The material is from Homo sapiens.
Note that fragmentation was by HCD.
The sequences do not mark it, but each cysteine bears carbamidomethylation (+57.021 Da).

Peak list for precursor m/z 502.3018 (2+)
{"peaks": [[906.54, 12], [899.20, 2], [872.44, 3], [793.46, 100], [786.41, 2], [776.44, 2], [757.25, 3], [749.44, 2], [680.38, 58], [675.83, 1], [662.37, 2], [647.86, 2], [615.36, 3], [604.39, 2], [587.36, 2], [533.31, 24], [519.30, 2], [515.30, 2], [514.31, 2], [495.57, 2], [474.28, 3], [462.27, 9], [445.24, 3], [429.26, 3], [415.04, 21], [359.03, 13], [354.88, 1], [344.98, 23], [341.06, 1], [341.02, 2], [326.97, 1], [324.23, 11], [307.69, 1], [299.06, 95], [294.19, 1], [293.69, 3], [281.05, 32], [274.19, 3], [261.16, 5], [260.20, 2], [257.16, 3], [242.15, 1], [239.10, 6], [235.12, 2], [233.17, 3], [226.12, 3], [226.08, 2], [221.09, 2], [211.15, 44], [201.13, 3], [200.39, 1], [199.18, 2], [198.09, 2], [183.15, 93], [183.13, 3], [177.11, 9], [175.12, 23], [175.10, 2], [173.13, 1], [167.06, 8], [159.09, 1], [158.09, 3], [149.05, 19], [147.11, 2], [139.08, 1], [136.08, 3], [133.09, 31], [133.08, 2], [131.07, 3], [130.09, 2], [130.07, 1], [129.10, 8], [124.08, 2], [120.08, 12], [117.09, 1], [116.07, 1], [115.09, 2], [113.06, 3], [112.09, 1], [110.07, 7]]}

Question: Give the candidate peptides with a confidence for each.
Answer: PILFASTVR
Assignment confidence: 0.99

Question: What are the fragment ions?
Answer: y1 175.12, y2 274.19, y4 462.27, y5 533.31, y6 680.38, y7 793.46, y8 906.54, b2 211.15, b3 324.23, y1-NH3 158.09, y2-NH3 257.16, y4-NH3 445.24, y5-H2O 515.30, y6-H2O 662.37, y7-NH3 776.44, a2 183.15, internal TV-CO 173.13, internal TV 201.13, internal LF-CO 233.17, internal LF 261.16, Imm-R-NH3 112.09, Imm-F 120.08

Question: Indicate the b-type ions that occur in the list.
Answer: b2 and b3.

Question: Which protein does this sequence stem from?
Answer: Long-chain fatty acid transport protein 4 (SLC27A4, Q6P1M0), residues 77 to 85.